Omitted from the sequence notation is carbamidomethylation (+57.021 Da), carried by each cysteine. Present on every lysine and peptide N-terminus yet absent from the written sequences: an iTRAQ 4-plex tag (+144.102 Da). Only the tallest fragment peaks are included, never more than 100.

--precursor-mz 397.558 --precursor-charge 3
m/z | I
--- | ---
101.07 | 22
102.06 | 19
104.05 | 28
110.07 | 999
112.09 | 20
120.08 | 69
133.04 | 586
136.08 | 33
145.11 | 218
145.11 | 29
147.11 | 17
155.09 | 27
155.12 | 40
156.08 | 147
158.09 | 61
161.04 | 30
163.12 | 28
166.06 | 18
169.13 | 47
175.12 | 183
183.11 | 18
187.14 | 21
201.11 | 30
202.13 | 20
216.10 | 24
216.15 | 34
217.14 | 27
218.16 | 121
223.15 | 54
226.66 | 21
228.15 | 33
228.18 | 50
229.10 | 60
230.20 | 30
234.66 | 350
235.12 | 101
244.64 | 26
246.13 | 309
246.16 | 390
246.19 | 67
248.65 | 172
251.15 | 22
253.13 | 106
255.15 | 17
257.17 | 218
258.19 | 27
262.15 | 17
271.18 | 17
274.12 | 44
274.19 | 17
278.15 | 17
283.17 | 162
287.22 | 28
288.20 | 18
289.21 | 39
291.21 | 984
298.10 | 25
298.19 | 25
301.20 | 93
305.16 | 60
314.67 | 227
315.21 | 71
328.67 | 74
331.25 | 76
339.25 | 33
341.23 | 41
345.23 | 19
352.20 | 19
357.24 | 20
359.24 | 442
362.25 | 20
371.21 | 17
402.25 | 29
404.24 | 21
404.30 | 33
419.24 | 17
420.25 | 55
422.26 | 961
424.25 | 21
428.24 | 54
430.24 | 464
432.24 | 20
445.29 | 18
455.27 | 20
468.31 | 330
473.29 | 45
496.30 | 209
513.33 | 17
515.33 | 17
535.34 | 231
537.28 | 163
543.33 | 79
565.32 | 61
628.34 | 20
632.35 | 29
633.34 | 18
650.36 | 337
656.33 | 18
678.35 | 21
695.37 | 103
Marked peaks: 291.21 y1 +K | 422.26 y2 +M | 535.34 y3 +L | 695.37 y4 +C | 246.16 b1 +T | 359.24 b2 +L | 496.30 b3 +H | 248.65 b3++ | 656.33 b4 +C | 328.67 b4++ | 274.19 y1-NH3 | 404.24 y2-H2O | 678.35 y4-NH3 | 341.23 b2-H2O | 218.16 a1 | 331.25 a2 | 468.31 a3 | 628.34 a4 | 223.15 int(LH-CO) | 246.13 int(CL-CO) | 251.15 int(LH) | 274.12 int(CL) | 298.10 int(HC) | 104.05 immonium M | 110.07 immonium H | 133.04 immonium C(cam) | 145.11 tag ion
Proposed peptide: TLHCLMK (very high, 99%)
Chemical formula: C46[13C]6H91N13[15N]2O12S2
Theoretical neutral mass: 1189.6555 Da
Intensity explained: 59%
Bond coverage: 6 of 6
Measured neutral mass: 1189.652 Da
Order not shown by the fragments: none

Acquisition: This sample is of Mus musculus origin. Experimental condition: material: sperm; itraq mix: Cmtm4 knockout and wild type. Protease: trypsin. Instrument used: Q Exactive.